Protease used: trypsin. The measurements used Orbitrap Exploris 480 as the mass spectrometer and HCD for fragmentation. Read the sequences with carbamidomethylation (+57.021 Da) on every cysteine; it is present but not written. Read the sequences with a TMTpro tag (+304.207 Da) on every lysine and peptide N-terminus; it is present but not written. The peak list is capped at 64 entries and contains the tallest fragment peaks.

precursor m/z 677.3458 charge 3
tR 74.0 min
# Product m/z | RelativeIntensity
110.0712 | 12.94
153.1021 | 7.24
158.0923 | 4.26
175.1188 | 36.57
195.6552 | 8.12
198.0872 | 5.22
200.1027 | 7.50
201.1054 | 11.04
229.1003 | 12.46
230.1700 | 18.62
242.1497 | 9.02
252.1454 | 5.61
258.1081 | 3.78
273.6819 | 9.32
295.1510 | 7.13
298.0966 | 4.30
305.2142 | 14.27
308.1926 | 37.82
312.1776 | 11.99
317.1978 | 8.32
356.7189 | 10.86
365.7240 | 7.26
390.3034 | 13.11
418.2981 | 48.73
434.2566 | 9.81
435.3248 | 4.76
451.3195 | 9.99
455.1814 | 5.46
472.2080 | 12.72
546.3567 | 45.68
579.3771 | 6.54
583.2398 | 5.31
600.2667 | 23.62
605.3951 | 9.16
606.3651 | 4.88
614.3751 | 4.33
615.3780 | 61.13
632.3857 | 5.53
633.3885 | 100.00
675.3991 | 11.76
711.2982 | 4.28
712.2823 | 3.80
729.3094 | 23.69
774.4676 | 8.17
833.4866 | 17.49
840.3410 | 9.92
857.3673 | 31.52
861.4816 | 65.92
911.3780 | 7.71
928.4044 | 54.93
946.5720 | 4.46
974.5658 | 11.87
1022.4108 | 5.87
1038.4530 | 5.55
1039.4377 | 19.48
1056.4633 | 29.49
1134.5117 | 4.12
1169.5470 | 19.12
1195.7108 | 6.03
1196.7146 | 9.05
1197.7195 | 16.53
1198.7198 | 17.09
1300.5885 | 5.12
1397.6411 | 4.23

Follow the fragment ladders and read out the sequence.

At charge 3+, a precursor m/z of 677.3458 gives a neutral mass of 2029.016 Da.

Reading from the C-terminal end, the y series starts at water plus a proton (19.018):
y1 175.1188: +156.1010 = R
y2 312.1776: +137.0588 = H
y3 472.2080: +160.0304 = C(+57.02)
y4 600.2667: +128.0587 = Q
y5 729.3094: +129.0427 = E
y6 857.3673: +128.0579 = Q
y7 928.4044: +71.0371 = A
y8 1056.4633: +128.0589 = Q
y9 1169.5470: +113.0837 = L/I
y10 1300.5885: +131.0415 = M
y11 1397.6411: +97.0526 = P
Between the last y ion and the whole peptide (MH+): 632.38 = an unread stretch

The b series is read from the N-terminus and starts from a proton (1.007):
b1 418.2981: +417.2908 = L/I with the terminal +304.21
b2 546.3567: +128.0586 = Q
b3 633.3885: +87.0318 = S
b5 861.4816: +228.0931 = a gap consistent with D + L/I, or E + V, or M + P, or N + N
b6 974.5658: +113.0842 = L/I

We match the spectrum to IQSPMLQAQEQCHR, calculated mass 2029.016 Da. The ladders do not distinguish L from I.

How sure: 99%
Peak annotations: y1 at 175.1188, y2 at 312.1776, y3 at 472.2080, y4 at 600.2667, y5 at 729.3094, y6 at 857.3673, y7 at 928.4044, y8 at 1056.4633, y9 at 1169.5470, y10 at 1300.5885, y11 at 1397.6411, b1 at 418.2981, b2 at 546.3567, b3 at 633.3885, b5 at 861.4816, b6 at 974.5658, y1-NH3 at 158.0923, y2-NH3 at 295.1510, y3-NH3 at 455.1814, y4-NH3 at 583.2398, y5-H2O at 711.2982, y5-NH3 at 712.2823, y6-NH3 at 840.3410, y7-NH3 at 911.3780, y8-H2O at 1038.4530, y8-NH3 at 1039.4377, b3-H2O at 615.3780, a1 at 390.3034, a3 at 605.3951, a5 at 833.4866, a6 at 946.5720, QA internal at 200.1027, PM-CO internal at 201.1054, PM internal at 229.1003, LQ internal at 242.1497, QE internal at 258.1081, CH internal at 298.0966, imm. H at 110.0712, whole tag at 305.2142